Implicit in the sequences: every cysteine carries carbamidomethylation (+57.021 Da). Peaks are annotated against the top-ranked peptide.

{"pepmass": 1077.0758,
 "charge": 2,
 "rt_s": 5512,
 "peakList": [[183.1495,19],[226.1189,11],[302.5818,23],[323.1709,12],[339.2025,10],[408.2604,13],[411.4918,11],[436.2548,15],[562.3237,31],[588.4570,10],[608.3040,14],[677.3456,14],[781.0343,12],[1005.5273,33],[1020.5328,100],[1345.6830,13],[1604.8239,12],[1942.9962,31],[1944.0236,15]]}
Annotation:
- 183.1495: a2
- 226.1189: int(PQ)
- 323.1709: int(PPQ)
- 339.2025: int(PQI)
- 408.2604: a4
- 436.2548: b4
- 562.3237: y5
- 608.3040: y11-NH3 2+
- 677.3456: y6
- 1005.5273: y9
- 1020.5328: y19 2+
- 1604.8239: y15
- 1942.9962: y18
Putative peptide: LPPQIGDLSNLNTLDLSTNK (0.90)
Mods: none
Molecular formula: C93H157N25O33
Precursor mass error: -0.2 ppm
Matched intensity: 79%
Cleavages seen: 7 of 19
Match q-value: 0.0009
Protein match: non-specific serine/threonine protein kinase (KK1_028015, A0A151S5Z6)
Protein's organism: Cajanus cajan
Precursor neutral mass: 2152.137 Da

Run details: Sample species: Cajanus cajan. Sample conditions: material: leaf. Proteolytic enzyme: trypsin. MS/MS acquired on Q Exactive HF.